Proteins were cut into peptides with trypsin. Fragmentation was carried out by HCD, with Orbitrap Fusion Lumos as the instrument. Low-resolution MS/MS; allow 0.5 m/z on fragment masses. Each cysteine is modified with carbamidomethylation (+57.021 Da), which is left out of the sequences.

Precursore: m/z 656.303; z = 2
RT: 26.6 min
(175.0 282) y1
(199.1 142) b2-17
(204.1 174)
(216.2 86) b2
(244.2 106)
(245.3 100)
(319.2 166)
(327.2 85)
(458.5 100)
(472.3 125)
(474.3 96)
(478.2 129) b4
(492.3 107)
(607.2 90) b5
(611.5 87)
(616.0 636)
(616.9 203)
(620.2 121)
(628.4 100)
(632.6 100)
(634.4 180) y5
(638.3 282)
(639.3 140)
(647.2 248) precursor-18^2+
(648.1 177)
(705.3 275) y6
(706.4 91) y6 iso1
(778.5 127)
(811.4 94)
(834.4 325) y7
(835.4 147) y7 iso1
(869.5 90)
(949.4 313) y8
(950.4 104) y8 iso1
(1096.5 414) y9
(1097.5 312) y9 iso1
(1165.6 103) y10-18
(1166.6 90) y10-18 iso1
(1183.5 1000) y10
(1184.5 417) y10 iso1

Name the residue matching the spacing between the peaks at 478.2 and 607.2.
The gap is 129.0, which matches glutamate (E), residue mass 129.0.

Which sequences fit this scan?
- KSFDEANVMDR | near certain, 99%

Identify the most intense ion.
The ion at m/z 1183.5 is y10, corresponding to the last 10 residues (SFDEANVMDR), charge 1+.